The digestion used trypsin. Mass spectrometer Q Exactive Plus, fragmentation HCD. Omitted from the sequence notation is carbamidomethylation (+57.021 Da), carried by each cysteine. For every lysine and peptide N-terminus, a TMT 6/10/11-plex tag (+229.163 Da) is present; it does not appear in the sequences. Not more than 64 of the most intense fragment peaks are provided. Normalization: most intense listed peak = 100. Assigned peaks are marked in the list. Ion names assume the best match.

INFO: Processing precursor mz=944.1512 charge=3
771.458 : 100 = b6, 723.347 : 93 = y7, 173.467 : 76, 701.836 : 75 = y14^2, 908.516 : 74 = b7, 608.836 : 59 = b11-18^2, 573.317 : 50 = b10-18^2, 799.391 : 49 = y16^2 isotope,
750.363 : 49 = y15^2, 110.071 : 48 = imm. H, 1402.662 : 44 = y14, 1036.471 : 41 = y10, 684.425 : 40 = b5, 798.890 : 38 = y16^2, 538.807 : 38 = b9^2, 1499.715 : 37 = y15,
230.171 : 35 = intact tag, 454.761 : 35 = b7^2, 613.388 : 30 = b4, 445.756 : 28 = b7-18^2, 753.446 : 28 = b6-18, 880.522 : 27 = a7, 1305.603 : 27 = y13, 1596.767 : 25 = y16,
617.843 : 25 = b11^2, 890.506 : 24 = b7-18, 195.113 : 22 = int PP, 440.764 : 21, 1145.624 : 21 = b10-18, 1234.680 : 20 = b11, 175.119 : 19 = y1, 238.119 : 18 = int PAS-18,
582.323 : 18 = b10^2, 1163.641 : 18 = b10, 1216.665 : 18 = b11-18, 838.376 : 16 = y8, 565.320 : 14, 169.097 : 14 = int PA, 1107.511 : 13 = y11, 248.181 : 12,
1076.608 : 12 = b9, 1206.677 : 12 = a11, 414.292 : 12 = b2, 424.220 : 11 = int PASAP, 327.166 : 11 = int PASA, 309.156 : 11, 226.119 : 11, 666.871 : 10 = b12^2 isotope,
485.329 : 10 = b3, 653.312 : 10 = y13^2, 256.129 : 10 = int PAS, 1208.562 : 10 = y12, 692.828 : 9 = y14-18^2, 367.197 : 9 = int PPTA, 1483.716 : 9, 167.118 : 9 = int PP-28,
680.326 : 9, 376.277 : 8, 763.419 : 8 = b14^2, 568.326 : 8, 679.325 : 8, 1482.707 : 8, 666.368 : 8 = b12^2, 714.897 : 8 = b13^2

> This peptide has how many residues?
27 residues.

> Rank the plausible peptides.
ALAQASHPASAPPPPTAPTN[Deamidated]GTTSAMR
Match confidence: very high, 98%

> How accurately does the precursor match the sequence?
The deviation from the calculated m/z of 944.1500 is +1.2 ppm.

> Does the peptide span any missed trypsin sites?
Count: 0.